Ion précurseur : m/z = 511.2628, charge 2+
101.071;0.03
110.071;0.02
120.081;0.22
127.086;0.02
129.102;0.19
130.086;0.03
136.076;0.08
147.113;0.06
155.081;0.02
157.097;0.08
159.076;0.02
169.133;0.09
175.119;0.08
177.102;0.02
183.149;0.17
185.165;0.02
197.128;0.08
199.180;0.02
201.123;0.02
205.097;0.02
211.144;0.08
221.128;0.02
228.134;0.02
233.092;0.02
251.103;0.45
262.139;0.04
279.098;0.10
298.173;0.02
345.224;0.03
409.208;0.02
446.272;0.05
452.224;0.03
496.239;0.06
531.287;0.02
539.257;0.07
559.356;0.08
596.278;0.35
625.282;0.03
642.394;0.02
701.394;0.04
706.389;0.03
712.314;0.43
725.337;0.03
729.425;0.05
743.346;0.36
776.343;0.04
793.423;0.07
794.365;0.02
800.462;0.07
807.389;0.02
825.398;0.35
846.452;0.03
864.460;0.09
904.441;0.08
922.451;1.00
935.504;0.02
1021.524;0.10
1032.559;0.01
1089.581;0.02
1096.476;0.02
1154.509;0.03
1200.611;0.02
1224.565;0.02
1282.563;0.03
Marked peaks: y8 = 922.451, y6 = 712.314, y7 = 825.398, F immonium = 120.081, y1-18 = 129.102, int. PL-28 = 183.149, p = 1021.524, a2 = 169.133, int. PL = 211.144, y8-18 = 904.441, b2 = 197.128, y1 = 147.113, y4 = 496.239, y2 = 262.139, y1-17 = 130.086, y5 = 625.282, y3 = 409.208, int. PLS = 298.173, int. LS = 201.123, y7-18 = 807.389
Possible identities:
1. VPLSESFDK | 0.99
Mods: none | Monoisotopic mass: 1020.5128 Da | Mass error: -1.7 ppm | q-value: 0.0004

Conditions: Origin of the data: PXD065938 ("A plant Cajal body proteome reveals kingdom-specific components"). The sample is from Nicotiana benthamiana. Experimental condition: material: leaf nuclear fractions and isolated Cajal bodies; extract: fluorescence-activated sorted nuclei and particles, crosslink reversed; method: label-free, Orbitrap Exploris 480, top20 HCD; pooled peak list. Proteins were digested with trypsin. The software merged each recognised isotope cluster into one peak at charge 1.